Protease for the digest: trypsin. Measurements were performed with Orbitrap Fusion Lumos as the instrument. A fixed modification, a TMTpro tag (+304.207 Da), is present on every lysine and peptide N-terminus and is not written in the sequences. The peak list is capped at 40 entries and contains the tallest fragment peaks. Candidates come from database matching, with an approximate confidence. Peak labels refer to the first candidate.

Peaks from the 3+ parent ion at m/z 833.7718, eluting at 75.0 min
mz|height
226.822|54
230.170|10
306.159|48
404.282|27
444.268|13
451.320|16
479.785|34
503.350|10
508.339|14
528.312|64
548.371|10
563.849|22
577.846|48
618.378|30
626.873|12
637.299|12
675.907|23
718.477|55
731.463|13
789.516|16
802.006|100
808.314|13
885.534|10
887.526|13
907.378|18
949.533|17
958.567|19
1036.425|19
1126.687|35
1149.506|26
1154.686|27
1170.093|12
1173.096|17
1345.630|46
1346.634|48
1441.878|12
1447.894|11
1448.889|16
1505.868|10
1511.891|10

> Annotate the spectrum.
{"306.16": "y2 +MR", "808.31": "y6", "907.38": "y7 +V", "1036.43": "y8 +E", "1149.51": "y9 +L", "1345.63": "y11 +PV", "887.53": "b5", "444.27": "b5++", "958.57": "b6 +A", "479.79": "b6++", "528.31": "b7++ +P", "1154.69": "b8 +V", "577.85": "b8++", "675.91": "b10++ +PV", "1126.69": "a8", "1346.63": "y11 isotope"}

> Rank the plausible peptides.
RISPEAPVPVLEVEEEDMR
ID confidence: 99%
Alternative assignments: none close
Another precursor seems to contribute: VVDLM(ox)APLGK [z=2] - y1 451.32, b2 503.35, y2 508.34, b3 618.38, y4 718.48, b4 731.46, y5 789.52, b6 949.53